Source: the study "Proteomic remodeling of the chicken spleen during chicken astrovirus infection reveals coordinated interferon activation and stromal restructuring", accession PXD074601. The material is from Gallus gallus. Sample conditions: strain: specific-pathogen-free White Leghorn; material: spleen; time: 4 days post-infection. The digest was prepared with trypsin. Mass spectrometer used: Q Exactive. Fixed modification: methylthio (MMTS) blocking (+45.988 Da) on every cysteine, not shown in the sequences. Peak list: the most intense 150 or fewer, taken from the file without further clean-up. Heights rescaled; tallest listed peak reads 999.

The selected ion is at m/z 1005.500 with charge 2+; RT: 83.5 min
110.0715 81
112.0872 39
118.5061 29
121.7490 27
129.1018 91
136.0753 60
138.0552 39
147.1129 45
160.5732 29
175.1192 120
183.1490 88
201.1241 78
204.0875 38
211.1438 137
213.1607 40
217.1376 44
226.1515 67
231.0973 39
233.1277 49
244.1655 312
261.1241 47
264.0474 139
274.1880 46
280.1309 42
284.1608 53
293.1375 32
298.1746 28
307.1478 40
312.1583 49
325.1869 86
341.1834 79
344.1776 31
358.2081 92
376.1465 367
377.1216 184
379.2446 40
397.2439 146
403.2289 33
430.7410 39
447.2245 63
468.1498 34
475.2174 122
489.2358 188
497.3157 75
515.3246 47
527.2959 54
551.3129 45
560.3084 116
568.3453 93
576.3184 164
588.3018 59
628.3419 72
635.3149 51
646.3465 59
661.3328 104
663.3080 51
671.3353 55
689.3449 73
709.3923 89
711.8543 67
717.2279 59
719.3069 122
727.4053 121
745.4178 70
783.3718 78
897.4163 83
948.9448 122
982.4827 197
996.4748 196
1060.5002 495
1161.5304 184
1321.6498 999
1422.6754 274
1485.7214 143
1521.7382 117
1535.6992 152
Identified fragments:
  175.1192 y1 +R
  274.1880 y2 +V
  403.2289 y3 +E
  783.3718 y6 +NHE
  1321.6498 y11
  661.3328 y11^2
  1422.6754 y12 +T
  711.8543 y12^2
  1521.7382 y13 +V
  948.9448 y16^2 +PYD
  211.1438 b2 +LP
  489.2358 b4 +YD
  588.3018 b5 +V
  689.3449 b6 +T
  671.3353 b6-H2O
  897.4163 b8-H2O
  183.1490 a2
  560.3084 a5
  996.4748 precursor-H2O^2
  298.1746 internal VTP
  376.1465 internal PYD
  475.2174 internal PYDV
  110.0715 imm H
  112.0872 imm R-NH3
  136.0753 imm Y
Best match: LPYDVTPEQALNHEEVR 99%
PTMs: none | Molecular formula: C88H136N24O30 | Monoisotopic mass: 2008.9854 Da | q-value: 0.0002 | Protein match: IQ motif containing GTPase activating protein 3 (IQGAP1, A0A8V0WZC4) | Neutral mass: 2008.985 Da | Order not fixed by the main ion series: Y3-D4, P7-L11, N12-E14